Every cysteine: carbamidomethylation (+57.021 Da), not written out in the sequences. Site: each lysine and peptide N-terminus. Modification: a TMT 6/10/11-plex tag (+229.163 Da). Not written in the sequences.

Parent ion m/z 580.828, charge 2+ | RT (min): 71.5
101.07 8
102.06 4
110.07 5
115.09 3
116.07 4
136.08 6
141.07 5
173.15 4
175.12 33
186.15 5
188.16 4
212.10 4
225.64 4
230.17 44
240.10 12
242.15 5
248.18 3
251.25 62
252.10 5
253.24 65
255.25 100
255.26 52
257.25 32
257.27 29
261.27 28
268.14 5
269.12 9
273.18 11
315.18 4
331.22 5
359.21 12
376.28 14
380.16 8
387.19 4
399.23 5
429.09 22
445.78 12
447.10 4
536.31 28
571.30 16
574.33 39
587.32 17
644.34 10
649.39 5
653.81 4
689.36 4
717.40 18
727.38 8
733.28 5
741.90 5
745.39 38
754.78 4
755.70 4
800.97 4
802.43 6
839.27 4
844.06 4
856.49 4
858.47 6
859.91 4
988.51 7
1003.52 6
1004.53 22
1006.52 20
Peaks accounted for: 175.12 [y1+ +R] | 574.33 [y5+] | 689.36 [y6+ +D] | 802.43 [y7+ +L] | 359.21 [b1+ +E] | 587.32 [b3+ +LD] | 644.34 [b4+ +G] | 745.39 [b5+ +T] | 858.47 [b6+ +I] | 399.23 [y3-NH3+] | 727.38 [b5-H2O+] | 331.22 [a1+] | 717.40 [a5+] | 101.07 [Q immonium] | 102.06 [E immonium] | 230.17 [cleaved tag]
Peptide: ELDGTIQR
How sure: 99%
Other contenders: nothing close
Modified residues: only the fixed ones; Chemical formula: C46[13C]4H86N13[15N]O17; Explained intensity: 28%; Cleavages seen: 7 of 7; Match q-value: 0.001; Source protein: Myosin-9 (A0A3Q2DV74); Residues: 1392-1399; Organism: Cyprinodon variegatus; Observed mass: 1159.641 Da; Stretches of unproven order: none

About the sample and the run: The sample derives from Cyprinodon variegatus. The study asks how the synthetic estrogen ethinyl estradiol changes the liver proteome of adult male sheepshead minnow. Fish were exposed to 100 ng/L ethinyl estradiol or a DMSO solvent control for 7 days. Five pools per treatment, each of three fish, were labelled in one TMT10-plex set and split into 8 fractions. The sample: run type: fraction series; material: liver; sex: male; TMT mix: 5 ethinyl estradiol 100 ng/L pools and 5 solvent control (DMSO) pools; time: 7 days exposure. Proteins were proteolysed with trypsin. Instrument = LTQ Orbitrap Elite.